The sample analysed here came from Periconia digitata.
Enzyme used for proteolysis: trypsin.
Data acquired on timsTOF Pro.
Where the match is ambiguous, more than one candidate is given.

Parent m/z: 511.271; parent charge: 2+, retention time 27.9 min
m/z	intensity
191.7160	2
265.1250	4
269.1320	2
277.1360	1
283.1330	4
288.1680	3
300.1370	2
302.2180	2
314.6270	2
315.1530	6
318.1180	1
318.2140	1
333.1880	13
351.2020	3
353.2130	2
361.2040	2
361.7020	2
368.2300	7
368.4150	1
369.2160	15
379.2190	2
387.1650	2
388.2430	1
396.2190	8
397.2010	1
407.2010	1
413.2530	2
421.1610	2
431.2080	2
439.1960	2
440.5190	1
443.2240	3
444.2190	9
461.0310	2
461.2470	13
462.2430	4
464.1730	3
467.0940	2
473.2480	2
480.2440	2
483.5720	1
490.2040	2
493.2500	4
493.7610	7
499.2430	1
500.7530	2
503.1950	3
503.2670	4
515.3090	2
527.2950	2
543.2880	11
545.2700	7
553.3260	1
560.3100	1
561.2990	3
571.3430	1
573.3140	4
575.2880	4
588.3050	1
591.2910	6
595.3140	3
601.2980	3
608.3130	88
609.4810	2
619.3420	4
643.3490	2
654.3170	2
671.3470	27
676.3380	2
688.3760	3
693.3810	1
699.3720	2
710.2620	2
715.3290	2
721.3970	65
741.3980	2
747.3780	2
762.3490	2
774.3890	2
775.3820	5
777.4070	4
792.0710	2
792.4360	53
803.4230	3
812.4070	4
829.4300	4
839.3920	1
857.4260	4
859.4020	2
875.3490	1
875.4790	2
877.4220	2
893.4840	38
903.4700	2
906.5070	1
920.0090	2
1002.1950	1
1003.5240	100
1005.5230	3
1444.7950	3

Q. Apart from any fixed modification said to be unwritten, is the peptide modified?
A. No.

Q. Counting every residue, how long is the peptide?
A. The peptide is 8 residues long.

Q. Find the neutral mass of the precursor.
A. 1020.527 Da, obtained as 2 × (m/z − 1.00728).

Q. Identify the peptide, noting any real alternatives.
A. QTAIFQWK (prob. 0.99)

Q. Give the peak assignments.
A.
ion	m/z
y(2)	333.1880
y(3)	461.2470
y(4)	608.3130
y(5)	721.3970
y(5)^2	361.2040
y(6)	792.4360
y(7)	893.4840
b(5)	561.2990
y(3)-NH3	444.2190
y(4)-NH3	591.2910
y(7)-H2O	875.4790
b(3)-H2O	283.1330
b(4)-H2O	396.2190
b(4)-NH3	397.2010
b(5)-H2O	543.2880
b(6)-H2O	671.3470
b(7)-H2O	857.4260

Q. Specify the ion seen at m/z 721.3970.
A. m/z 721.3970 = y(5); the last 5 residues (IFQWK), charge 1+.